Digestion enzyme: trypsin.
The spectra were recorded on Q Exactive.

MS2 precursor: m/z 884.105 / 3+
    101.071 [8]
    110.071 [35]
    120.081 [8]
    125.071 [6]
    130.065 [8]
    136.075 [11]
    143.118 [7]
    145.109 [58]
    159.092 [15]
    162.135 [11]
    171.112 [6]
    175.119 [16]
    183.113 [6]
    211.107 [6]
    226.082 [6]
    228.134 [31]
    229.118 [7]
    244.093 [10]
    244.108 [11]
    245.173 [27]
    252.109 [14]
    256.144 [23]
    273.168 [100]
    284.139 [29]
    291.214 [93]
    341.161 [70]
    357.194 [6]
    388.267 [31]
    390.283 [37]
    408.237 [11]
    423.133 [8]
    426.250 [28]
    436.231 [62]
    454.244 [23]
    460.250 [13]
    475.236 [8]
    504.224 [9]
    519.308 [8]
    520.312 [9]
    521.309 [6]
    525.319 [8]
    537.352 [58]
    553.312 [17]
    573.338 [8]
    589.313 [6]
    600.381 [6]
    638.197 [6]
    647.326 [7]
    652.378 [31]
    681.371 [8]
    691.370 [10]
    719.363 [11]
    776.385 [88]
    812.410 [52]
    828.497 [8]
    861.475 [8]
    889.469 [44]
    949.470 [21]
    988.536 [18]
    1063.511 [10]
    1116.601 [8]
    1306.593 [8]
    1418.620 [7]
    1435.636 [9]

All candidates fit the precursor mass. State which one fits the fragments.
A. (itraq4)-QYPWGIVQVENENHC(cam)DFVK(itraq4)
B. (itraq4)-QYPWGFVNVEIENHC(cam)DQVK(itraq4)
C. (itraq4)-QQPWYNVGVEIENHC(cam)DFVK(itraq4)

Answer: A, (itraq4)-QYPWGIVQVENENHC(cam)DFVK(itraq4).

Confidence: 99%
Ions assigned: 101.071 is immonium Q | 110.071 is immonium H | 120.081 is immonium F | 136.075 is immonium Y | 143.118 is int GI-CO | 145.109 is tag ion | 159.092 is immonium W | 171.112 is int GI | 211.107 is int VE-H2O | 226.082 is int EN-H2O | 228.134 is int VQ | 229.118 is int VE | 244.093 is int EN | 244.108 is int WG | 245.173 is a1+ | 252.109 is int NH | 256.144 is int PW-CO | 273.168 is b1+ | 284.139 is int PW | 291.214 is y1+ | 341.161 is int PWG | 357.194 is int WGI | 390.283 is y2+ | 408.237 is a2+ | 423.133 is int C(cam)DF | 436.231 is b2+ | 454.244 is int PWGI | 475.236 is y6++ | 504.224 is int YPWG | 537.352 is y3+ | 553.312 is int PWGIV | 652.378 is y4+ | 681.371 is int PWGIVQ | 691.370 is a4+ | 719.363 is b4+ | 776.385 is b5+ | 812.410 is y5+ | 861.475 is a6+ | 889.469 is b6+ | 949.470 is y6+ | 988.536 is b7+ | 1063.511 is y7+ | 1116.601 is b8+ | 1306.593 is y9+ | 1418.620 is y10-NH3+ | 1435.636 is y10+